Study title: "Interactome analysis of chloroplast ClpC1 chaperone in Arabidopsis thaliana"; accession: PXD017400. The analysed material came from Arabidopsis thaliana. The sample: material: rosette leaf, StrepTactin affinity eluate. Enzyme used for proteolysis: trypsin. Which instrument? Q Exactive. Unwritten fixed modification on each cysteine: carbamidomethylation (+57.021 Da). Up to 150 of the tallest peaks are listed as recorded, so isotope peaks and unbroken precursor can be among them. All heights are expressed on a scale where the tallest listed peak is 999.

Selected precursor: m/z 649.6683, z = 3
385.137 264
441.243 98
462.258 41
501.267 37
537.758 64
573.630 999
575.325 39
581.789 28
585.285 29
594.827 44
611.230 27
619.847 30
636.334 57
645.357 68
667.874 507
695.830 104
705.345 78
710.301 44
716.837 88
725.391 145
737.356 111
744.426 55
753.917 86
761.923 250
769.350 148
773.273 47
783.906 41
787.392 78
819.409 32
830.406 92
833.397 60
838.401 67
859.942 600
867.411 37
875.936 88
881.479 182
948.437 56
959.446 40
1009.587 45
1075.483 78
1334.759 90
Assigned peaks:
- int(PGDD), 385.14
- y8++, 441.24
- y16+++, 573.63
- int(PGDDPE), 611.23
- y6+, 645.36
- y12++, 667.87
- b7+, 710.30
- y13++, 725.39
- y7+, 744.43
- y16++, 859.94
- y8+, 881.48
- y9+, 1009.59
- y12+, 1334.76
Plausible peptides:
* EVPGDDPEVKHVAEQAVK (90%)
Matched intensity: 62%
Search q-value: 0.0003
Order not shown by the fragments: E1-V2, P3-D5, E8-V9, A13-K18